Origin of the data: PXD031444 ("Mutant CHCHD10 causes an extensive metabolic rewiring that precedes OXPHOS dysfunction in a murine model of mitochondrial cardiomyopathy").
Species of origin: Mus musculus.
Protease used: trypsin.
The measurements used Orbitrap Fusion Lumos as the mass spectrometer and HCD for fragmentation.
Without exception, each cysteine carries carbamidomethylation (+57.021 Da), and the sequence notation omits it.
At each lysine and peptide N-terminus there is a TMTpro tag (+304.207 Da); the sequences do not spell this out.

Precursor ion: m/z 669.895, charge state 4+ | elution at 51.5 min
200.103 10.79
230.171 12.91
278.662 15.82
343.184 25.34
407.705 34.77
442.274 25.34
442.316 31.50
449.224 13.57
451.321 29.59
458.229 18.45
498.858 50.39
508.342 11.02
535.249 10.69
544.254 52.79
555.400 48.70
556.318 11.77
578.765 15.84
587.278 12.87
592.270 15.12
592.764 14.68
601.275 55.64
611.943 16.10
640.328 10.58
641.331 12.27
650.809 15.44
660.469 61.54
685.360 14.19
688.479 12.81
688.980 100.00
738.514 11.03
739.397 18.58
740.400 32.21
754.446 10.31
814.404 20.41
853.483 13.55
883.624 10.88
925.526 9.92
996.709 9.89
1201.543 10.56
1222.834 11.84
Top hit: HNEETGDNVGPLIIKK
How sure: 99%
Theoretical neutral mass: 2675.5428 Da; Matched intensity: 79%; Bonds covered: 14 of 15; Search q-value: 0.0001; Protein: CDGSH iron-sulfur domain-containing protein 1 (Cisd1, Q91WS0); Observed mass: 2675.551 Da
Assigned peaks:
451.321 y1+
883.624 y2+
442.316 y2++
996.709 y3+
498.858 y3++
555.400 y4++
611.943 y5++
660.469 y6++
688.980 y7++
738.514 y8++
442.274 b1+
556.318 b2+
278.662 b2++
685.360 b3+
343.184 b3++
814.404 b4+
407.705 b4++
458.229 b5++
544.254 b7++
1201.543 b8+
601.275 b8++
650.809 b9++
449.224 b5-H2O++
535.249 b7-H2O++
592.270 b8-H2O++
592.764 b8-NH3++